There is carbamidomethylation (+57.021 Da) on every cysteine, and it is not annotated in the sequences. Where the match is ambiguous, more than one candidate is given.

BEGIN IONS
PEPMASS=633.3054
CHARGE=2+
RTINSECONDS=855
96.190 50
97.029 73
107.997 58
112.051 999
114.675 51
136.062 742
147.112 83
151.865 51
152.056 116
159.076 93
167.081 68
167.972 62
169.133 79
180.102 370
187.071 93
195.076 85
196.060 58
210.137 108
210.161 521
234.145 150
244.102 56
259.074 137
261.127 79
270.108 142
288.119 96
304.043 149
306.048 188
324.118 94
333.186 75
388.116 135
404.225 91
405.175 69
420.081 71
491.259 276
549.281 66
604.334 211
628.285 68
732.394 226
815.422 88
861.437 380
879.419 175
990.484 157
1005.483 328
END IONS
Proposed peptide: DATVM[Oxidation]QQEISK
Assignment confidence: confident
Lower-ranked matches: -
Calculated mass: 1264.5969 Da | Explained intensity: 19% | Bonds covered: 7 of 10 | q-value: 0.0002
Labelled peaks: y6+ (732.394) | y5+ (604.334) | y7+ (879.419) | y2+ (234.145) | b3-H2O+ (270.108) | b3+ (288.119) | b2+ (187.071) | a2+ (159.076) | y7-CH4SO+ (815.422) | y1+ (147.112)
Probably co-isolated: EM[Oxidation]EEQLSAASR/2 at m/z 633.78, with y3+ (333.186) | y4+ (404.225) | y5+ (491.259) | y8+ (861.437) | y9+ (990.484)

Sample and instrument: The sample comes from Toxoplasma gondii. Enzymatic digestion was performed using trypsin. Source instrument: Q Exactive HF.